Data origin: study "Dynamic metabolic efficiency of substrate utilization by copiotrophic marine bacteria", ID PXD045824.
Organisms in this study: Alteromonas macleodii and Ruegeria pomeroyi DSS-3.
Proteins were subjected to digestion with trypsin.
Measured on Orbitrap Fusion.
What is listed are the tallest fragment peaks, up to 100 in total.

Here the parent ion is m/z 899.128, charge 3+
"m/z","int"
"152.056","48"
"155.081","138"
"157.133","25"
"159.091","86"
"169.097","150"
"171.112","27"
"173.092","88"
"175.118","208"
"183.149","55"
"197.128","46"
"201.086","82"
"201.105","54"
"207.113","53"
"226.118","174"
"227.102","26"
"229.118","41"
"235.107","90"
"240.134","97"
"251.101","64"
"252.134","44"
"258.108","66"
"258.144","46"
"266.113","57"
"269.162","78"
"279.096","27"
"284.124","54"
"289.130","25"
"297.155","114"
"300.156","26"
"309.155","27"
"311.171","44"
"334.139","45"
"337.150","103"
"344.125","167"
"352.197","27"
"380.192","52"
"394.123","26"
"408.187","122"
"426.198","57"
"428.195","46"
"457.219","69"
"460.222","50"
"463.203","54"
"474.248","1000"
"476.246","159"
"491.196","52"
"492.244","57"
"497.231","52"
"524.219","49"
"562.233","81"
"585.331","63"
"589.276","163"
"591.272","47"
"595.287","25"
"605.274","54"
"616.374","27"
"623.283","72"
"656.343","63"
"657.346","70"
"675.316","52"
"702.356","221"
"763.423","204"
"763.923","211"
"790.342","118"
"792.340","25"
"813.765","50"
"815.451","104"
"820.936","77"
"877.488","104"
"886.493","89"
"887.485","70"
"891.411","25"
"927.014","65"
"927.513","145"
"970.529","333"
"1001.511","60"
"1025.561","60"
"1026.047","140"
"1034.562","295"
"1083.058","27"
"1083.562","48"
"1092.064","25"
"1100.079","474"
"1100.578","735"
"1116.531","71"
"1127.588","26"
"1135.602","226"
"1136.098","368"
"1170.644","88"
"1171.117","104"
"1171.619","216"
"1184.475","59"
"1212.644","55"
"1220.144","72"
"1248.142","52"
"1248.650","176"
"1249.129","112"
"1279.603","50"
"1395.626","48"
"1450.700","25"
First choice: AEGPAAMQSVLDQARPMVQLLWQR
Match probability: 99%
Mods: none | Elemental formula: C117H191N35O34S2 | Calculated mass: 2694.3734 Da | Cleavages seen: 13 of 23 | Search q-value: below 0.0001 | Source protein: DNA primase (dnaG, Q5LSL8) | Position in protein: 355-378 | Precursor neutral mass: 2694.362 Da
Fragment assignments: 1100.578 (y18²⁺ M+1); 1100.079 (y18²⁺); 1136.098 (y19²⁺ M+1); 970.529 (y16²⁺); 1034.562 (y17²⁺); 1135.602 (y19²⁺); 1171.619 (y20²⁺ M+1); 763.923 (y12²⁺ M+1); 175.118 (y1); 763.423 (y12²⁺); 226.118 (int. GPA); 1026.047 (y17-NH3²⁺); 408.187 (b5-H2O); 297.155 (int. GPAA); 1171.117 (y20²⁺); 877.488 (y14²⁺); 337.150 (b4-H2O); 240.134 (int. PAA); 173.092 (a2); 1170.644 (y9); 159.091 (Imm-W); 201.086 (b2); 820.936 (y13²⁺); 258.108 (b3); 927.014 (y15²⁺); 1025.561 (y17-H2O²⁺); 266.113 (int. EGP-H2O); 426.198 (b5); 284.124 (int. EGP); 497.231 (b6); 1248.142 (y22²⁺)
Probably mixed in: YAMTGVPMDFALDYDDALIDPAMR (3+, m/z 897.74): 235.107 (b2); 474.248 (y4); 524.219 (b5); 589.276 (y5); 623.283 (b6); 702.356 (y6); 1001.511 (y9); 1116.531 (y10); 1279.603 (y11)